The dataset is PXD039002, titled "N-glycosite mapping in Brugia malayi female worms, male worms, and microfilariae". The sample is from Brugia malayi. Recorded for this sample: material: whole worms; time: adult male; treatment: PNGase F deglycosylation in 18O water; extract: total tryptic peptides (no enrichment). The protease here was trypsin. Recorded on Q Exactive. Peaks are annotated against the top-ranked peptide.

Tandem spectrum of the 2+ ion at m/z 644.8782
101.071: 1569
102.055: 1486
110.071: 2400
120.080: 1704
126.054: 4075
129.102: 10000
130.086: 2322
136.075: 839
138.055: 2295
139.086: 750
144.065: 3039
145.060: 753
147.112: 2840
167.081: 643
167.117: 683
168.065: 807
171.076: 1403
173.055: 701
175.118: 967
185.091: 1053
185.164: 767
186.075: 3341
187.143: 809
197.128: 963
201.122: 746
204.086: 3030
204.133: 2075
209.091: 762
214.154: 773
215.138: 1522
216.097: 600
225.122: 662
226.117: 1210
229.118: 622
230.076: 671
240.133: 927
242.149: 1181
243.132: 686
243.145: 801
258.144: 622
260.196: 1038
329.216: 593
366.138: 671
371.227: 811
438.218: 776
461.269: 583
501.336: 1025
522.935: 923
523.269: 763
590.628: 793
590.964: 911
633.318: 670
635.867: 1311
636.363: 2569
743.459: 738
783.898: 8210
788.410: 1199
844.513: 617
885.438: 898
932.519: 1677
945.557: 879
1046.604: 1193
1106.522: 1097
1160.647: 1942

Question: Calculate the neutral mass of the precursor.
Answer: (m/z − 1.00728) × 2 = 1287.742 Da.

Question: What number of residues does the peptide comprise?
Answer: The peptide is 11 residues long.

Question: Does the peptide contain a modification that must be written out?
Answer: No modifications to list.

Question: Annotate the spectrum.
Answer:
- 147.11: y1 +K
- 260.20: y2 +I
- 501.34: y4 +LQ
- 743.46: y6 +IE
- 844.51: y7 +T
- 945.56: y8 +T
- 1046.60: y9 +T
- 1160.65: y10 +N
- 243.15: b2 +KN
- 788.41: b7
- 129.10: y1-H2O
- 130.09: y1-NH3
- 371.23: y3-NH3
- 226.12: b2-NH3
- 635.87: precursor-H2O 2+
- 636.36: precursor-NH3 2+
- 101.07: imm Q
- 102.06: imm E

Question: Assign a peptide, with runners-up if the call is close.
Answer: KNTTTIELQIK
Est. probability: 99%

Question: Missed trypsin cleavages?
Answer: Yes, 1: after K1.